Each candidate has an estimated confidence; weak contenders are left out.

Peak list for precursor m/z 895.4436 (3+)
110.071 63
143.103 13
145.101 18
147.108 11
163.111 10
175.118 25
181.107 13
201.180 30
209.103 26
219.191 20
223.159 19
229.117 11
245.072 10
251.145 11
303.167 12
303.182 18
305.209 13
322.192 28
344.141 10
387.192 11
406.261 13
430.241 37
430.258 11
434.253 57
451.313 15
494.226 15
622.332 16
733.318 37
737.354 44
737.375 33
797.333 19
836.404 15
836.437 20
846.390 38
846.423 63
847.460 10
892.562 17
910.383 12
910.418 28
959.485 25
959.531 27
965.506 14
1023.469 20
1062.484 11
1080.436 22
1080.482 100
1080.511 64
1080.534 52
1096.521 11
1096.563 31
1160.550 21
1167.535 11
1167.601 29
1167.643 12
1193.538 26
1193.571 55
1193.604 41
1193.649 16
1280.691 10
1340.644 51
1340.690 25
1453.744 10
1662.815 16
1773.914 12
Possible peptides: {"[iTRAQ8plex]-ESTDVEDLFIAHIIGMDTM[Oxidation]AR": 0.55, "[iTRAQ8plex]-ESTDVEDLFIAHIIGM[Oxidation]DTMAR": 0.40}
Positional isomers that this scan does not fully resolve.
Explained peaks, taking the likeliest candidate:
175.118: y1+
797.333: y7+
910.418: y8+
1160.550: y10+
434.253: b1+
622.332: b3+
737.354: b4+
836.437: b5+
1080.511: b7+
1193.571: b8+
1340.644: b9+
1453.744: b10+
430.241: y4-CH4SO+
737.375: y13-H2O++
1023.469: y18-NH3++
1062.484: b7-H2O+
406.261: a1+
110.071: imm. H
305.209: intact tag

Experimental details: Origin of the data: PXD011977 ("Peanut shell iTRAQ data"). Sample species: Arachis hypogaea. The sample: run type: fraction series; material: shell; extract: high-pH reversed-phase peptide fraction; itraq channels: mixed treatment conditions. Digested with trypsin. Source instrument: TripleTOF 5600.